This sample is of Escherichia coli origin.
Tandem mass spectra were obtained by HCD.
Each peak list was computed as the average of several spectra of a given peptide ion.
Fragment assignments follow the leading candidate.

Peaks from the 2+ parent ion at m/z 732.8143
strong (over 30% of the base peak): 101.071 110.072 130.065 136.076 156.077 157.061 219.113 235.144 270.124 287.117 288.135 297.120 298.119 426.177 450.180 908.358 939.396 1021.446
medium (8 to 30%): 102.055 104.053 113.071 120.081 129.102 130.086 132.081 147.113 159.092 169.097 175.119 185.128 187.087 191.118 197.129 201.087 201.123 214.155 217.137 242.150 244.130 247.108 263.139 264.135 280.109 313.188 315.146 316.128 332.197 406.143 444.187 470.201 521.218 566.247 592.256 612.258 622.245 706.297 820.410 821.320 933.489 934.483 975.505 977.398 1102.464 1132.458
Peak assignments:
- 156.08: y(1)
- 287.12: y(2)
- 450.18: y(3)
- 521.22: y(4)
- 592.26: y(5)
- 706.30: y(6)
- 821.32: y(7)
- 908.36: y(8)
- 1021.45: y(9)
- 316.13: b(2)
- 444.19: b(3)
- 566.25: y(10)-18^2+
- 298.12: b(2)-18
- 426.18: b(3)-18
- 102.06: a(1)
- 288.14: a(2)
- 201.12: int LS
- 214.16: int QL-28
- 242.15: int QL
- 315.15: int WQ
- 101.07: immonium Q
- 104.05: immonium M
- 110.07: immonium H
- 136.08: immonium Y
- 159.09: immonium W
Possible peptides:
1) EWQLSDNAAYMH	0.99
Mods: none; Chemical formula: C64H89N17O21S; Bonds covered: 10 of 11; Source protein: Phosphoserine aminotransferase (serC, P23721); Position in protein: 136-147; Residues the ladder does not order: E1-W2